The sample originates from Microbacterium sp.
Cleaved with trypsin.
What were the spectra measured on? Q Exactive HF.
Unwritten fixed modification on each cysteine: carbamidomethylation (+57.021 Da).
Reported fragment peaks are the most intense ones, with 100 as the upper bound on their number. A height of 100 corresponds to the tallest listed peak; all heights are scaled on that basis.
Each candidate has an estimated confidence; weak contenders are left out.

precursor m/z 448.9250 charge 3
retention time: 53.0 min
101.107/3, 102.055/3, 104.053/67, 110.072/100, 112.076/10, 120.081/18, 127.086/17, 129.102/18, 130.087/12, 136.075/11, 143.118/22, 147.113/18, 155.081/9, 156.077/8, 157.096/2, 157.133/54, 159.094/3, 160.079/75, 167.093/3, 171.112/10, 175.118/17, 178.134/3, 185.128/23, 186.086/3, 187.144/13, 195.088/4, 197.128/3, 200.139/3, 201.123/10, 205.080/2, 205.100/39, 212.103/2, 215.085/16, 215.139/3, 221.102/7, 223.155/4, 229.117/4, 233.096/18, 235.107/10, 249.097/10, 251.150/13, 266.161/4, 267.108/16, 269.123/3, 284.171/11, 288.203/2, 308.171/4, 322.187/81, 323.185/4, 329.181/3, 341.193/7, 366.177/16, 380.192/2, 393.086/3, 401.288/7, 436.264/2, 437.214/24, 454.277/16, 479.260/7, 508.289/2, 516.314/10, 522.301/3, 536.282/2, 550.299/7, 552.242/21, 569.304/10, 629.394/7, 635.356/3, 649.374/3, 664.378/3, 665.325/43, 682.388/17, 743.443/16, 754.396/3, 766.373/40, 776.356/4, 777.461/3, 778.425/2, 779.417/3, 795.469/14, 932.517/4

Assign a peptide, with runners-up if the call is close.
1) LAVEHLLDLGHK (99%)

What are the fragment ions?
101.107  K immonium
102.055  E immonium
110.072  H immonium
129.102  y1-H2O
130.087  y1-NH3
147.113  y1
157.133  a2
185.128  b2
266.161  y2-H2O
284.171  y2
308.171  internal-LGH
323.185  y3-H2O
341.193  y3
366.177  internal-VEH
380.192  internal-EHL
436.264  y4-H2O
437.214  internal-AVEH
454.277  y4
479.260  internal-VEHL
522.301  b10-H2O(2+)
550.299  b5
569.304  y5
664.378  y6-H2O
682.388  y6
777.461  y7-H2O
795.469  y7
Another precursor seems to contribute: GPNIDLLR (2+), giving b2 155.081, y1 175.118, b3 269.123, y2 288.203, y3 401.288, y4 516.314, y5 629.394, y6 743.443